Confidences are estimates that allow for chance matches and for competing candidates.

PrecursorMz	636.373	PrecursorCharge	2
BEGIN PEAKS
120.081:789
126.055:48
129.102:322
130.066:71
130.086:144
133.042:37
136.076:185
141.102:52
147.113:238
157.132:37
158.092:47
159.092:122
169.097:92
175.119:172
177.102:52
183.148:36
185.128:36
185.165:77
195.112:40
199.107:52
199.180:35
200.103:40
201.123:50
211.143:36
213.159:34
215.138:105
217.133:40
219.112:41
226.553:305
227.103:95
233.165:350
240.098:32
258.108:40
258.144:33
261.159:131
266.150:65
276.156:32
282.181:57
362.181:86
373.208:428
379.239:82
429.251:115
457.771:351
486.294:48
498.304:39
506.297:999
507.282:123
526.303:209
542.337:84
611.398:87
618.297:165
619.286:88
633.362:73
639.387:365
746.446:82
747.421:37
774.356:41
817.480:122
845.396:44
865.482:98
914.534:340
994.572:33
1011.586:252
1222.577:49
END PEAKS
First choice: LFPPALFIPEK [high]
Molecular formula: C65H98N12O14 | Monoisotopic mass: 1270.7325 Da | Explained intensity: 71% | Bond coverage: 9 of 10 | Protein: NH(3)-dependent NAD(+) synthetase (nadE, H9UDI8) | Protein positions: 101-111 | Neutral mass: 1270.731 Da | Residues the ladder does not order: L1-F2
Ion assignments:
imm F: 120.081
y1-H2O: 129.102
y1-NH3: 130.086
PA-CO internal: 141.102
y1: 147.113
AL-CO internal: 157.132
PA internal: 169.097
IP-CO internal: 183.148
AL internal: 185.128
PP internal: 195.112
PE-CO internal: 199.107
IP internal: 211.143
PE internal: 227.103
a2: 233.165
y2-H2O: 258.144
b2: 261.159
PPA internal: 266.150
y2: 276.156
PAL internal: 282.181
y3: 373.208
PALF internal: 429.251
y8++: 457.771
y4: 486.294
a5: 498.304
y9++: 506.297
b5: 526.303
PALFI internal: 542.337
y5: 633.362
b6: 639.387
y6: 746.446
y7: 817.480
y8: 914.534
y9: 1011.586

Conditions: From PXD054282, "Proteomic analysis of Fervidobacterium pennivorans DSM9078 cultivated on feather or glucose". Source organism: Fervidobacterium pennivorans DSM 9078. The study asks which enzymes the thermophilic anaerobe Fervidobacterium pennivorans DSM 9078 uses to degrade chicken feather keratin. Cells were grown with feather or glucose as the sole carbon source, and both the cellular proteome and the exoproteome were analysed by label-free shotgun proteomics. The sample: strain: DSM 9078; genome: CP003260. Proteins were proteolysed with trypsin. The data come from Orbitrap Exploris 480.